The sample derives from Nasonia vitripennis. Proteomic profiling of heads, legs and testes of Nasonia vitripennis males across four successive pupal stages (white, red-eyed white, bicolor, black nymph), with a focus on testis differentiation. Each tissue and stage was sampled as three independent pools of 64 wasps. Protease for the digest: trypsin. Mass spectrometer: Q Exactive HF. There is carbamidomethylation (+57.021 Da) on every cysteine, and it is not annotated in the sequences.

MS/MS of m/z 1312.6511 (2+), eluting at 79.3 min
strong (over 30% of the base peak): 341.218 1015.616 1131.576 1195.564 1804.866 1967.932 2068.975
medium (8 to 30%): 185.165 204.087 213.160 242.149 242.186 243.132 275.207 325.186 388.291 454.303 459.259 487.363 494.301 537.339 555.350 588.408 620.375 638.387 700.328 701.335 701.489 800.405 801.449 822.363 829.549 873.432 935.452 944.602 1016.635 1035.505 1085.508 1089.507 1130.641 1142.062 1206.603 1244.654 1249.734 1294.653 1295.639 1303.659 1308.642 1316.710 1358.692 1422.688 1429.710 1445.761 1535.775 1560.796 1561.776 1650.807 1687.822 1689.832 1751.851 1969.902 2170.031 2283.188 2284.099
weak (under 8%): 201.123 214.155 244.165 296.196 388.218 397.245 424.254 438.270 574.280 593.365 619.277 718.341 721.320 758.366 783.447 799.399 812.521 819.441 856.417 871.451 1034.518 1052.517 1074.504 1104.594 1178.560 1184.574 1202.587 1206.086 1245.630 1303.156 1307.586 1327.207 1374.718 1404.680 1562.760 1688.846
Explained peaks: [(244.165, "y2 +PK"), (388.218, "y4 +SG"), (459.259, "y5 +A"), (574.280, "y6 +D"), (721.320, "y7 +M[+15.9949]"), (822.363, "y8 +T"), (935.452, "y9 +L"), (1195.564, "y11 +PY"), (1308.642, "y12 +L"), (1422.688, "y13 +N"), (1535.775, "y14 +I"), (1650.807, "y15 +D"), (1751.851, "y16 +T"), (243.132, "b2 +IE"), (873.432, "b8"), (1089.507, "b10 +TD"), (1202.587, "b11 +I"), (1429.710, "b13 +NL"), (1689.832, "b15 +PY"), (758.366, "y8-CH4SO"), (871.451, "y9-CH4SO"), (1034.518, "y10-CH4SO"), (1244.654, "y12-CH4SO"), (1358.692, "y13-CH4SO"), (1404.680, "y13-H2O"), (856.417, "b8-NH3"), (1184.574, "b11-H2O"), (325.186, "int(NLP)"), (438.270, "int(INLP)")]
Match: IELSSSQQTDINLPYLTM[+15.9949]DASGPK [90%]
PTMs: oxidation on M18 | Molecular formula: C112H182N28O42S | Explained intensity: 29% | Bond coverage: 14 of 23 | From protein: Heat shock 70 kDa protein cognate 5 (A0A7M7LL53) | Residues whose order the peaks leave open: I1-E2, L3-Q8, P14-Y15, S21-G22, P23-K24
Probable co-eluting peptide: VLQLTTYDEDEWDADQLTVLKK (2+, m/z 1312.16): b2 213.160, y2 275.207, b3 341.218, y3 388.291, b4 454.303, y4 487.363, b5 555.350, y5 588.408, y6 701.489, y7 829.549, y9 1015.616, y10 1130.641, b10 1178.560, y12 1445.761, y13 1560.796, y15 1804.866, y16 1967.932, y17 2068.975